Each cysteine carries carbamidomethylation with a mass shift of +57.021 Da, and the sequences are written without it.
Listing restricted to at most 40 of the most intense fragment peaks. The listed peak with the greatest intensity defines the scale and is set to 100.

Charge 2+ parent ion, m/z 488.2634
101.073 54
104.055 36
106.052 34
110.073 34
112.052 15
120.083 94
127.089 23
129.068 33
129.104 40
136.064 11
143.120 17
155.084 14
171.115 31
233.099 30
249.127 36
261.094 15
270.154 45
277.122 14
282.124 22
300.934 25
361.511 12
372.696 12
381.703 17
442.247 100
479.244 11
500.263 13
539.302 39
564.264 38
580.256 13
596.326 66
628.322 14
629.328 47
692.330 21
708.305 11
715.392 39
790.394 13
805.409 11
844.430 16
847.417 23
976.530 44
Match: VALQGNAM[Oxidation]R (probable)
Theoretical neutral mass: 974.4967 Da | Precursor mass error: +15.9 ppm | Share of listed intensity explained: 12% | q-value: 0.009 | Residues whose order the peaks leave open: V1-A2, L3-Q4, G5-R9
Peak assignments:
M immonium 104.055
a2 143.120
b2 171.115
precursor-18^2 479.244
y5 564.264
y7 805.409

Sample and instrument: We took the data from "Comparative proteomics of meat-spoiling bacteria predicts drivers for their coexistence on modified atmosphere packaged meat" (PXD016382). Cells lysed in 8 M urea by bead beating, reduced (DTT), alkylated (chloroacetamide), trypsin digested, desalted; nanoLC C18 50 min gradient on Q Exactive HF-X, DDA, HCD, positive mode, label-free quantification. Sample conditions: material: bacterial cells; medium: meat simulation medium; time: exponential growth phase. The peptides come from proteins digested with trypsin. Spectra were recorded on Q Exactive HF-X using HCD fragmentation.